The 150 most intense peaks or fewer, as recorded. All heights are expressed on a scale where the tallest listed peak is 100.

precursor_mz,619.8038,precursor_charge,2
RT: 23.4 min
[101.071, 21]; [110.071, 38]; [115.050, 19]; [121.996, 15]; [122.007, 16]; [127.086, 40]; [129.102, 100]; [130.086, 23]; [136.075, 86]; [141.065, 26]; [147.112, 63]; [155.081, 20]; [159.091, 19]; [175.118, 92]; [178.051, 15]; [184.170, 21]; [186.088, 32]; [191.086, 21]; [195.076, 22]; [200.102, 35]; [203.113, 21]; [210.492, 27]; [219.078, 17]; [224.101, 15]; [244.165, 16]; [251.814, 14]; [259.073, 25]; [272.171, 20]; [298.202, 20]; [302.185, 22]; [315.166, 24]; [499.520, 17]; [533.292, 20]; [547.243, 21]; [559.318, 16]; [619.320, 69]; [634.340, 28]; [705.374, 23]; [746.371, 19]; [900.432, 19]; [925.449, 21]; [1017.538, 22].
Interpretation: GGAQGYATSLEGK - 0.99
Modified residues: none
Theoretical neutral mass: 1237.5939 Da
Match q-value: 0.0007
Measured neutral mass: 1237.593 Da
Residues the ladder does not order: G5-Y6, S9-G12
Ion assignments: y1 (147.112), y5 (533.292), y6 (634.340), y7 (705.374), y9 (925.449), b2 (115.050), b3 (186.088), y1-H2O (129.102), y1-NH3 (130.086), y3-H2O (315.166), imm. Q (101.071), imm. Y (136.075)

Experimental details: Sample origin: Phaeodactylum tricornutum. Conditions of this sample: strain: Pt1 CCMP2561; material: cells; time: 7 days. Digestion: trypsin. Recorded with HCD fragmentation (instrument: Q Exactive HF).